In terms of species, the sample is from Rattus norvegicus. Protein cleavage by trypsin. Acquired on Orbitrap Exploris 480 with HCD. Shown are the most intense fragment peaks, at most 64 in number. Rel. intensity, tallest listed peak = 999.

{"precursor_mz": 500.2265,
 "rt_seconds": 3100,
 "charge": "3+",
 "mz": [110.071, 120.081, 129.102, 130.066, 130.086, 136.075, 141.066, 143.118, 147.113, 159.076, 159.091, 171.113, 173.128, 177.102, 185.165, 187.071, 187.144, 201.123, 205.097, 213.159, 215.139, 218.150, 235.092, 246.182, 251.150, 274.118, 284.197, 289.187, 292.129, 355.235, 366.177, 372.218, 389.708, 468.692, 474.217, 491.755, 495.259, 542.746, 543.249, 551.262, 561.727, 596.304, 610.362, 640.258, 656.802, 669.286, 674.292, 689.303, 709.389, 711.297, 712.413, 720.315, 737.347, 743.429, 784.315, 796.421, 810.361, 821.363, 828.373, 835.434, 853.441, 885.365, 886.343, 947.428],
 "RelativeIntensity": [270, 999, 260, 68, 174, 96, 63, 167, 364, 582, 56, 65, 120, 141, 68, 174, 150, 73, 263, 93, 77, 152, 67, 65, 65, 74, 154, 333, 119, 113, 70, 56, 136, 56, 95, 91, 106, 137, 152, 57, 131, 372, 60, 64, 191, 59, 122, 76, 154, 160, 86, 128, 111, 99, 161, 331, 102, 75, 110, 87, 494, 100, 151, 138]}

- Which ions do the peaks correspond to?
  110.071 H immonium, 129.102 y1-H2O, 130.086 y1-NH3, 147.113 y1, 159.076 a2, 187.071 b2, 246.182 y2, 366.177 internal DLH, 474.217 y8²⁺, 542.746 y9²⁺, 543.249 y9²⁺ iso1, 561.727 b10²⁺, 640.258 y5, 656.802 y11²⁺, 689.303 b6, 711.297 y6, 810.361 y7, 947.428 y8

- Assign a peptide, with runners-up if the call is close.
  #1 DADLHHVAC[+45.9877]NMVK, probability 99%

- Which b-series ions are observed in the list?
  b2, b6 and b10.

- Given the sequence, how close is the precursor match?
  By calculation the m/z is 500.2248, which means an error of +3.3 ppm.

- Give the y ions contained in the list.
  y1, y2, y5, y6, y7, y8, y9 and y11.